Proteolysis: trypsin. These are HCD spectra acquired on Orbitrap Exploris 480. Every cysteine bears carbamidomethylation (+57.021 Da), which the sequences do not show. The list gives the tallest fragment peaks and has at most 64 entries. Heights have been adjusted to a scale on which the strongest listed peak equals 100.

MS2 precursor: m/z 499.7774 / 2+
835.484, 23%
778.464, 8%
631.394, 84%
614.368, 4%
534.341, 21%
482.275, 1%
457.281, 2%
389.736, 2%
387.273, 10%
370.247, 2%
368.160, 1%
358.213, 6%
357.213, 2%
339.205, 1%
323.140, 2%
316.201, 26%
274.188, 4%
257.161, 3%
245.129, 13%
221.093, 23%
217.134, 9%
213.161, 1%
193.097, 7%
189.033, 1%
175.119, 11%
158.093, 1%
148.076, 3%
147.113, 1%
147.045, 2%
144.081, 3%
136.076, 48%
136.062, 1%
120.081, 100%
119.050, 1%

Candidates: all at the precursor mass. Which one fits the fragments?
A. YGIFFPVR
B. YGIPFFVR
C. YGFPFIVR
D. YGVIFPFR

Answer: C
b and y ions matched: 6 for A, 6 for B, 11 for C and 5 for D.

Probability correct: 0.99
Ions assigned: 120.081: immonium F | 631.394: y5 | 136.076: immonium Y | 316.201: y5^2+ | 835.484: y7 | 221.093: b2 | 534.341: y4 | 245.129: int FP | 175.119: y1 | 387.273: y3 | 217.134: int FP-CO | 778.464: y6 | 193.097: a2 | 358.213: int PFI | 614.368: y5-NH3 | 274.188: y2 | 257.161: y2-NH3 | 389.736: y6^2+ | 370.247: y3-NH3 | 457.281: int PFIV | 213.161: int IV | 158.093: y1-NH3 | 368.160: b3